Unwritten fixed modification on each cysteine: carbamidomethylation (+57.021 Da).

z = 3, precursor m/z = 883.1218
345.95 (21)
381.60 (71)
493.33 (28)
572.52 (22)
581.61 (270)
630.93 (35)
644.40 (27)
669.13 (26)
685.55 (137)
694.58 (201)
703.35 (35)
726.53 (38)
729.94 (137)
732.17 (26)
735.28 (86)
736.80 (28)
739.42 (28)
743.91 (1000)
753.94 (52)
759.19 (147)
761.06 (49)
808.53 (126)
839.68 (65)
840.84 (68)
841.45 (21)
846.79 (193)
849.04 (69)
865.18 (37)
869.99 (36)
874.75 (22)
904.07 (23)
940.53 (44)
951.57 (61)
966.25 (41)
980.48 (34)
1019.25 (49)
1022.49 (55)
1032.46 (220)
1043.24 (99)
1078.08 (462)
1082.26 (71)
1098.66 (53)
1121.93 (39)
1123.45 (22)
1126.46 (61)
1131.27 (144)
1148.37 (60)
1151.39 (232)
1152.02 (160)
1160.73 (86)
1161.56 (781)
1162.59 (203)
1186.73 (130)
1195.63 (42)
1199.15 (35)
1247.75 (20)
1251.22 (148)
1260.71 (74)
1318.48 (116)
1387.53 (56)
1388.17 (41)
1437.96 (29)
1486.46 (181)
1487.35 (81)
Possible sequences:
1) DANFYGGHGIVGAQVPLGCGLAFAQK, highly likely
Formula: C119H179N33O34S
Monoisotopic mass: 2646.3013 Da
Precursor error: +16.0 ppm
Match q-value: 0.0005
Protein: Pyruvate dehydrogenase E1 component subunit alpha-1, mitochondrial (Os02g0739600, Q6Z5N4)
Residues: 158-183
Protein's organism: Oryza sativa
Order not shown by the fragments: D1-Y5, G6-G9, G12-Q14, P16-L17, G18-A22, A24-Q25
Peak labels:
b15(2+)	743.91
y11	1161.56
b22(2+)	1078.08
y11(2+)	581.61
b23(2+)	1151.39
b10	1032.46
y11 isotope	1162.59
b14(2+)	694.58
b15	1486.46
b25(2+)	1251.22
y15(2+)	759.19
b11	1131.27
b14-18(2+)	685.55
y16(2+)	808.53
b15-17(2+) or b15-18(2+)	735.28
b15 isotope	1487.35
y12	1260.71
b17(2+)	849.04
y9	951.57
b14	1387.53
y21(2+)	1019.25
y17(2+)	865.18
y4	493.33

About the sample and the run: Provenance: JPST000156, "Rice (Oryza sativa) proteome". Sampled organism(s): Oryza sativa. The proteins underwent trypsin digestion. The peptides were measured on LTQ Orbitrap. The fragment scans are low resolution (about ±0.5 m/z).